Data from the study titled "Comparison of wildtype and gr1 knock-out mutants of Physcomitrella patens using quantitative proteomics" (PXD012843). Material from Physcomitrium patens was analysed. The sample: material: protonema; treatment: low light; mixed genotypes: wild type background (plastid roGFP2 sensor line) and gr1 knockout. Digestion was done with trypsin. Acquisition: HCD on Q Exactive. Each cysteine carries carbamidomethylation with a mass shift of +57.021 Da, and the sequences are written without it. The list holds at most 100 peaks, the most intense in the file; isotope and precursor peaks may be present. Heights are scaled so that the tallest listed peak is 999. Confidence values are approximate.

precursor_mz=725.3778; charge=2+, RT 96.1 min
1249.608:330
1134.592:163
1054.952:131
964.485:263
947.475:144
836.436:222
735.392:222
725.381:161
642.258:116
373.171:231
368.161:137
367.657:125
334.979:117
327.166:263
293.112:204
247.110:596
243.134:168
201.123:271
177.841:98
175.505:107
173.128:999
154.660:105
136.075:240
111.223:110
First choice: TVDGIQTSVDSTVK (highly likely)
Modified residues: none; Calculated mass: 1448.7359 Da; Precursor error: +3.6 ppm; Bonds covered: 6 of 13; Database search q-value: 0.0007; Neutral mass: 1448.741 Da; Order not fixed by the main ion series: T1-V2, S8-K14
Peak identities:
735.392,y_7
836.436,y_8
964.485,y_9
1134.592,y_11
1249.608,y_12
201.123,b_2
373.171,b_4
947.475,y_9-NH3
173.128,a_2